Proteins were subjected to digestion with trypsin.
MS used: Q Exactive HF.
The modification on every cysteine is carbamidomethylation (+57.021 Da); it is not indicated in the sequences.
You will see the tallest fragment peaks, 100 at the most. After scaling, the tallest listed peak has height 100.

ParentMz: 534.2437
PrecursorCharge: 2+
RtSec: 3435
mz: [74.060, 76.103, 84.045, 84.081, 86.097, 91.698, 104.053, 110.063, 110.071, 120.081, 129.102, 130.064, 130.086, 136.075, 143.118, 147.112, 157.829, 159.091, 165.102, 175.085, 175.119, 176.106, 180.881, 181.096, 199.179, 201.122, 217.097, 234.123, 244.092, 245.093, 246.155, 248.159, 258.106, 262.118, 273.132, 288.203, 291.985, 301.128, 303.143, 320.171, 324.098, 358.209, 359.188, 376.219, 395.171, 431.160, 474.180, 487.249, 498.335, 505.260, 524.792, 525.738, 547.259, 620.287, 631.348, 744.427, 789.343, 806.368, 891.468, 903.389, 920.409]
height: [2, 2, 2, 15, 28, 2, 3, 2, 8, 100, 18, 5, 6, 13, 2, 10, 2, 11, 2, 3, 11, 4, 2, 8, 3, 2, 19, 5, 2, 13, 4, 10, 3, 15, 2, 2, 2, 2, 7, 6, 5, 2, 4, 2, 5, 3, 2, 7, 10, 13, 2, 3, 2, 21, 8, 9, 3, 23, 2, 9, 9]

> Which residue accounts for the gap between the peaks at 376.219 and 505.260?
The gap equals 129.041 and corresponds to glutamate (E), which has a residue mass of 129.043.

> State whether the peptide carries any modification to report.
No, none to report.

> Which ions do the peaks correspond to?
147.112  y(1) +K
248.159  y(2) +T
376.219  y(3) +Q
505.260  y(4) +E
620.287  y(5) +D
806.368  y(6) +W
920.409  y(7) +N
262.118  b(2) +FN
129.102  y(1)-18
130.086  y(1)-17
358.209  y(3)-18
359.188  y(3)-17
487.249  y(4)-18
789.343  y(6)-17
395.171  y(6)-17^2+
903.389  y(7)-17
245.093  b(2)-17
234.123  a(2)
258.106  EQ internal
273.132  NW-28 internal
301.128  NW internal
474.180  DEQT internal
74.060  Imm-T
84.045  Imm-E-18
84.081  Imm-K-17
120.081  Imm-F
159.091  Imm-W

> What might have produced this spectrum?
FNWDEQTK (0.99)